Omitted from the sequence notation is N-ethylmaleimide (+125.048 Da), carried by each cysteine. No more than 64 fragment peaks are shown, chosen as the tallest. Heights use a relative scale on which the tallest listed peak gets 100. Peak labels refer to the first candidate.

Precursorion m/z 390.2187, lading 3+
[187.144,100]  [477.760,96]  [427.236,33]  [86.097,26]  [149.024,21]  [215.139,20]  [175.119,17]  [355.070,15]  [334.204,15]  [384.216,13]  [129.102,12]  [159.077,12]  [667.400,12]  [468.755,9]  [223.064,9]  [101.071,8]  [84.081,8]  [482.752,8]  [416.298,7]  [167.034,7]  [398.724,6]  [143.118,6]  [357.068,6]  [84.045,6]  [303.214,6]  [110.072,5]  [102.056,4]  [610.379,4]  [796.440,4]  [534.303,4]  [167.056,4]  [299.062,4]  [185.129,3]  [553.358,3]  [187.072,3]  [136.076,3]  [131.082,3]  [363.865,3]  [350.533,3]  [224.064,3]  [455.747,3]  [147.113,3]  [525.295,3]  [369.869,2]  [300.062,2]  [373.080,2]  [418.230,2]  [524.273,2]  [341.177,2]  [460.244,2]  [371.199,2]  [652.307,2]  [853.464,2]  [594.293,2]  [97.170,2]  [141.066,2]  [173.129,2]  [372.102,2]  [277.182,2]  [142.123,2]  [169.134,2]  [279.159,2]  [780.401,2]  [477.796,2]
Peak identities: 175.119 -> y1 +R, 303.214 -> y2 +K, 416.298 -> y3 +L, 553.358 -> y4 +H, 277.182 -> y4^2, 610.379 -> y5 +G, 667.400 -> y6 +G, 334.204 -> y6^2, 796.440 -> y7 +E, 398.724 -> y7^2, 853.464 -> y8 +G, 427.236 -> y8^2, 477.760 -> y9^2 +T, 534.303 -> y10^2 +L, 215.139 -> b2 +TL, 418.230 -> y8-18^2, 468.755 -> y9-18^2, 525.295 -> y10-18^2, 187.144 -> a2, 384.216 -> parent-18^3, 131.082 -> int TG-28, 141.066 -> int TG-18, 159.077 -> int TG, 187.072 -> int GE, 84.045 -> immonium E-18, 84.081 -> immonium K-17, 86.097 -> immonium L/I, 102.056 -> immonium E, 110.072 -> immonium H
Candidate: TLTGEGGHLKR (secure, 99%)
Precursor mass error: -1.5 ppm
Explained intensity: 73%
Organism: Drosophila melanogaster
Measured neutral mass: 1167.634 Da

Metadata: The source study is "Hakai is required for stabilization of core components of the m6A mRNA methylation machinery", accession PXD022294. The sample is from Drosophila melanogaster. Conditions of this sample: strain: S2R+; material: cells; genotype: control knockdown (lacZ dsRNA). Digestion enzyme: trypsin. Measured on Q Exactive Plus (HCD).